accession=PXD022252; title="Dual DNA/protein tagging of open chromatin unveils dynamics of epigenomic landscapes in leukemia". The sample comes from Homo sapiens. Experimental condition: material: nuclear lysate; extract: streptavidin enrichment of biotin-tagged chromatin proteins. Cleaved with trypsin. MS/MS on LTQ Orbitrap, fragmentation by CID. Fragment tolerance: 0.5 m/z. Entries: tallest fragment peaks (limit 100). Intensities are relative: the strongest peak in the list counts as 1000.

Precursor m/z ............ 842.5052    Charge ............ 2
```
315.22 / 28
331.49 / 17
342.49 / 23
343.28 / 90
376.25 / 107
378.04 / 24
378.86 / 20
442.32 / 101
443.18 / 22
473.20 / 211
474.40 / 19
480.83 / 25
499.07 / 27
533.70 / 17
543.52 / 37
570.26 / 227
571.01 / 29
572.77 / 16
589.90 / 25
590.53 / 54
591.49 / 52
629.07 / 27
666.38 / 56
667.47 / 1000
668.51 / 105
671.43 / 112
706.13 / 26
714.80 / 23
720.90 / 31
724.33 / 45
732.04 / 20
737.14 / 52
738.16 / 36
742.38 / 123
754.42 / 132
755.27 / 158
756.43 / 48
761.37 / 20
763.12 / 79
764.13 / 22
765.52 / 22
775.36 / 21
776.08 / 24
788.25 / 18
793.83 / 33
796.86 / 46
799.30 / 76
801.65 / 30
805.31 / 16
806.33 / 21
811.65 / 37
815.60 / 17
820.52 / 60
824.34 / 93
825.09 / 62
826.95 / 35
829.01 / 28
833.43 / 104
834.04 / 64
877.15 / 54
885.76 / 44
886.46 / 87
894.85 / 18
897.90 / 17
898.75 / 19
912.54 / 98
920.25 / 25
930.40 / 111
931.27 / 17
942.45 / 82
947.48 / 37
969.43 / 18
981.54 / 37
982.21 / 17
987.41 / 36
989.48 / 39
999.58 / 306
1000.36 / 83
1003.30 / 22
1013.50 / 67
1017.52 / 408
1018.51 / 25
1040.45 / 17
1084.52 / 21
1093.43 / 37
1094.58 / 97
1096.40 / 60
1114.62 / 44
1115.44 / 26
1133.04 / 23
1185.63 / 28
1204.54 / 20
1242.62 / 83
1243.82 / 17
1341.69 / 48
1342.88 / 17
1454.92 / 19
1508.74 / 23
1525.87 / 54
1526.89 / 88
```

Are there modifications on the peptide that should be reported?
Yep: a TMT 6/10/11-plex tag on the N-terminus and a TMT 6/10/11-plex tag on K13.

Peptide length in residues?
Number of residues: 13.

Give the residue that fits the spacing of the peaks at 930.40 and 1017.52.
Between the peaks lies a gap of 87.12, matching serine (S), for which the residue mass is 87.03.

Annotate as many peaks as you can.
y1 +K(+229.16) 376.25; y2 +P 473.20; y4 +PP 667.47; y5 +S 754.42; y7 +TS 942.45; y8 +A 1013.50; y10 +AT 1185.63; y11 +G 1242.62; y12 +V 1341.69; b1 +(+229.16)-L 343.28; b2 +V 442.32; b5 +GAT 671.43; b6 +A 742.38; b8 +TS 930.40; b9 +S 1017.52; y6-NH3 824.34; b6-H2O 724.33; b8-H2O 912.54; b9-H2O 999.58; a1 315.22; a9 989.48; y3 or b4 570.26; p-H2O²⁺ 833.43; b2 iso1 443.18; y4 iso1 668.51; b8 iso1 931.27; b9 iso1 1018.51; y12 iso1 1342.88

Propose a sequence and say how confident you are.
(+229.16)-LVGATATSSPPPK(+229.16), high, 99%

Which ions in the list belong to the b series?
b1, b2, b5, b6, b8 and b9.